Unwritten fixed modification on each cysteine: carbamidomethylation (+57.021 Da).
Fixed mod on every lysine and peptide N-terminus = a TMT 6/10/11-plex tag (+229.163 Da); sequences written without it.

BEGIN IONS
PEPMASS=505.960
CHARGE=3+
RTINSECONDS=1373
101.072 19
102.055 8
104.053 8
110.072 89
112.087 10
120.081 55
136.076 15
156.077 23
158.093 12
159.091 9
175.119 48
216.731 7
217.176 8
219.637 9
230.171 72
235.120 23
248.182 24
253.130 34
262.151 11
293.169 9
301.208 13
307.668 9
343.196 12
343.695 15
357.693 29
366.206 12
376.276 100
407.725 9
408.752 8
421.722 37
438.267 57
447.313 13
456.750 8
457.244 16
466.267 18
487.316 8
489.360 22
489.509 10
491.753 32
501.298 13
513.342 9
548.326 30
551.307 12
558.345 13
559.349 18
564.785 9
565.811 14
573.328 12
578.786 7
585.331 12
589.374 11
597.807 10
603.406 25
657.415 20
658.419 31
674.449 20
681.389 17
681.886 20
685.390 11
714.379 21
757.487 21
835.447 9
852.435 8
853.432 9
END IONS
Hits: {"AHFEQANIK": 0.99}
Share of listed intensity explained: 49% | Backbone bonds with an ion: 8 of 8 | Cleavage: one end was not made by the enzyme
Ion assignments: 101.072 = Q immonium | 102.055 = E immonium | 110.072 = H immonium | 120.081 = F immonium | 219.637 = b2^2 | 230.171 = cleaved tag | 293.169 = b3^2 | 301.208 = b1 | 357.693 = b4^2 | 376.276 = y1 | 421.722 = b5^2 | 438.267 = b2 | 457.244 = b6^2 | 489.360 = y2 | 585.331 = b3 | 603.406 = y3 | 657.415 = y4-17 | 674.449 = y4 | 714.379 = b4

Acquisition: Sample species: Rattus norvegicus. Sample details: material: adenohypophysis; multiplexed conditions: negative control and GnRH (gonadorelin) treated. Peptides were generated by digestion with trypsin. The instrument was Q Exactive HF, and the fragmentation method was HCD.